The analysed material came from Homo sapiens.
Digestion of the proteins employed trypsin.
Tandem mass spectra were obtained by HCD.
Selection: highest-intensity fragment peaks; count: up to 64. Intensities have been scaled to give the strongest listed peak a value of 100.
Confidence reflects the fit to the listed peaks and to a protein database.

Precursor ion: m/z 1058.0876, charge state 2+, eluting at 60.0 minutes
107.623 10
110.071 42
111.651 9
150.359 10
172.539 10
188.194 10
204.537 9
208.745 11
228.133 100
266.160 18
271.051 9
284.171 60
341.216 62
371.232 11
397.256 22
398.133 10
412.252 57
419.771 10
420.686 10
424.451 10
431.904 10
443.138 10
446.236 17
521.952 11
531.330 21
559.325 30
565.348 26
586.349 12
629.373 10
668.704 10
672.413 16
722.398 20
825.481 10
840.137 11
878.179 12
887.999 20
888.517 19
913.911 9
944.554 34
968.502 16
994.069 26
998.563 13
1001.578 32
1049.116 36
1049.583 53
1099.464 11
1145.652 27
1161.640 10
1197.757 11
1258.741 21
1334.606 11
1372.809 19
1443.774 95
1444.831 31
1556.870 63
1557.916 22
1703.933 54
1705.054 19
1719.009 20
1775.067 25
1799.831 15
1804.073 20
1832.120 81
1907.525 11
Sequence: LNLAFIANLFNRYPALHK [0.99]
Modified residues: none; Formula: C101H155N27O23; Precursor error: -8.6 ppm; Cleavages seen: 9 of 17; Source protein: Plastin-2 (LCP1, P13796); Location: 362-379; Organism: Homo sapiens
Peak annotations:
m/z 110.071: imm(H)
m/z 228.133: b2
m/z 266.160: y2-H2O
m/z 284.171: y2
m/z 341.216: b3
m/z 397.256: y3
m/z 412.252: b4
m/z 446.236: internal NLAF
m/z 531.330: a5
m/z 559.325: b5
m/z 565.348: y5
m/z 672.413: b6
m/z 722.398: y12^2+
m/z 887.999: y15^2+
m/z 998.563: y8
m/z 1049.583: precursor-NH3^2+
m/z 1443.774: y12
m/z 1556.870: y13
m/z 1703.933: y14